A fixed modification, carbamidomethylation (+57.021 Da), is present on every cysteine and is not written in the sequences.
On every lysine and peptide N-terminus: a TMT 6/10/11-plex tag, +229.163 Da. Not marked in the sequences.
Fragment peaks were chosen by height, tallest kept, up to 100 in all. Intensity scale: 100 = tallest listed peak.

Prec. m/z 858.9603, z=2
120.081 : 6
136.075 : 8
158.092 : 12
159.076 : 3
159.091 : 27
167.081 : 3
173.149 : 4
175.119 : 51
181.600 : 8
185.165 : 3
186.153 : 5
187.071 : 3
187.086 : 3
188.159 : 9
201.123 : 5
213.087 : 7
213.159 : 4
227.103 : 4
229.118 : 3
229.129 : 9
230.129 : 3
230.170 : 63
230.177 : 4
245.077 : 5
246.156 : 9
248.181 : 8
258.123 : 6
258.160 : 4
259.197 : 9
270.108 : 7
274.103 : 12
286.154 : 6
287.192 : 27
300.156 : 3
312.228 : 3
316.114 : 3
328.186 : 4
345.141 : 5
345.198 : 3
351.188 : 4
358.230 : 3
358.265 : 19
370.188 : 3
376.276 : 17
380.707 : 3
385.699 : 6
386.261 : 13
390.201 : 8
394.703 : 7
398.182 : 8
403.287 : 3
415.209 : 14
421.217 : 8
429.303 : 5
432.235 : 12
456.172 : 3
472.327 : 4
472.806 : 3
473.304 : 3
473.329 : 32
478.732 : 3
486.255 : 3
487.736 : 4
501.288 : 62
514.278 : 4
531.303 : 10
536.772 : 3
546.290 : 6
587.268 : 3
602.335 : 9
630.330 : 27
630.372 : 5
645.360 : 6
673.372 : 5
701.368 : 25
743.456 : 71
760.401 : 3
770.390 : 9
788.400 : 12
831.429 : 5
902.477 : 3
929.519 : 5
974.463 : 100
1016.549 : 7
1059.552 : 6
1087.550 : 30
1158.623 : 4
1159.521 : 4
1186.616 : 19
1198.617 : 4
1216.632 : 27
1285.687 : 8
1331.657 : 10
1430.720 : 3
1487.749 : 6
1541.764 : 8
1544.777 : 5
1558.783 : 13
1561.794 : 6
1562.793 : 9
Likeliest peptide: GVDEASADLVVWAR
Chance of being right: 99%
Alternative assignments: nothing close
Explained intensity: 74%
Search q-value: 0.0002
From protein: Sidekick cell adhesion molecule 2 (Sdk2, A0A0G2K999)
Residues: 485-498
Taxon: Rattus norvegicus
Fragment annotation: 158.092 -> y1-NH3, 159.076 -> int AS, 159.091 -> Imm-W, 175.119 -> y1, 185.165 -> int LV-CO, 187.071 -> int AD, 201.123 -> int DL-CO, 213.159 -> int LV, 229.118 -> int DL, 229.129 -> y2-NH3, 230.129 -> int WA-CO, 230.170 -> whole tag, 245.077 -> int DE, 246.156 -> y2, 258.123 -> int WA, 258.160 -> int VW-CO, 259.197 -> a1, 274.103 -> int SAD, 286.154 -> int VW, 287.192 -> b1, 300.156 -> int ADL, 312.228 -> int LVV, 316.114 -> int DEA, 328.186 -> int DLV, 345.141 -> int ASAD, 358.265 -> a2, 386.261 -> b2, 415.209 -> y3-NH3, 432.235 -> y3, 501.288 -> b3, 514.278 -> y4-NH3, 531.303 -> y4, 602.335 -> a4, 630.330 -> b4, 630.372 -> y5, 673.372 -> a5, 701.368 -> b5, 743.456 -> y6, 760.401 -> a6, 770.390 -> b6-H2O, 788.400 -> b6, 929.519 -> y8, 974.463 -> b8, 1016.549 -> y9, 1059.552 -> a9, 1087.550 -> b9, 1158.623 -> a10, 1186.616 -> b10, 1198.617 -> y11-H2O, 1216.632 -> y11, 1285.687 -> b11, 1331.657 -> y12, 1430.720 -> y13

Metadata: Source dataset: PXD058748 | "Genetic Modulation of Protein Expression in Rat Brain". Source organism: Rattus norvegicus. The sample: material: whole brain. Peptides were generated by digestion with trypsin. How were the spectra acquired? On Orbitrap Fusion, using HCD.